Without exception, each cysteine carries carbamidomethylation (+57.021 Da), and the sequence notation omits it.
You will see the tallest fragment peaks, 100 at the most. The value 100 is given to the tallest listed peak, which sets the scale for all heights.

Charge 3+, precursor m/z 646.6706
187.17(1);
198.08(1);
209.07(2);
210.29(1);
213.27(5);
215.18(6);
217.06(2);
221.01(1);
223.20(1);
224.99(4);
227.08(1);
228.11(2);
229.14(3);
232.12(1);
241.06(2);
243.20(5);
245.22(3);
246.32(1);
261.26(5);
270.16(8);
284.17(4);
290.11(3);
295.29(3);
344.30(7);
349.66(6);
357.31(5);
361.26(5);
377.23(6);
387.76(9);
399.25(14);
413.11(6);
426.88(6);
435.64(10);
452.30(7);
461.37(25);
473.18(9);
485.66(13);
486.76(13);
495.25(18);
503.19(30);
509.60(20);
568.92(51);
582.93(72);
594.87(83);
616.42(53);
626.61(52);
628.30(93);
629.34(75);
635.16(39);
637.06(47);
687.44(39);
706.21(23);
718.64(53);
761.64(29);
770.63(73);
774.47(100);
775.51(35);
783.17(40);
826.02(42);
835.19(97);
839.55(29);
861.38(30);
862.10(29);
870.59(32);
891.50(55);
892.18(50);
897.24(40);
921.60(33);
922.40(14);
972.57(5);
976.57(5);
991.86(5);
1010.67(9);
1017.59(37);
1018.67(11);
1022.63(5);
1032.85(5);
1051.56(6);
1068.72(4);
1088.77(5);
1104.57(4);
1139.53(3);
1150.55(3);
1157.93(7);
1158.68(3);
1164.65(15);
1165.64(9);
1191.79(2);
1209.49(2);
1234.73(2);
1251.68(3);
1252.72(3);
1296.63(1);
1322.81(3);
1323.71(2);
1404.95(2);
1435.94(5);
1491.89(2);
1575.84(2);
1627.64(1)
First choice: GVIEEADRFFSALELNK
Conf.: 98%
Modifications: none; Molecular formula: C87H136N22O28; Precursor mass error: +0.3 ppm; Intensity explained: 62%; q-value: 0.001; Neutral mass: 1936.990 Da; Stretches of unproven order: G1-V2, A6-R8, N16-K17
Identified fragments:
mz,ion
774.47,y7
835.19,y14++
594.87,y15+++
770.63,y13++
582.93,b10++
891.50,y15++
616.42,y5
718.64,b13++
626.61,b11++
783.17,b14++
687.44,y6
1017.59,b9
775.51,y7 13C
921.60,y8
870.59,b8
503.19,y4
839.55,b15++
761.64,y13-H2O++
461.37,y8++
706.21,y12++
509.60,b9++
1164.65,b10
399.25,b4
922.40,y8 13C
1018.67,b9 13C
435.64,b8++
387.76,y7++
1165.64,b10 13C
270.16,b3
344.30,y6++
452.30,y8-H2O++
426.88,b8-H2O++
1051.56,y9-NH3
261.26,y2
357.31,y3-NH3
243.20,y2-H2O
1068.72,y9
1251.68,b11

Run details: organism=Arabidopsis thaliana. Digestion enzyme: trypsin. Mass spectrometer: LTQ Orbitrap Velos. Expect fragment mass errors of up to 0.5 m/z.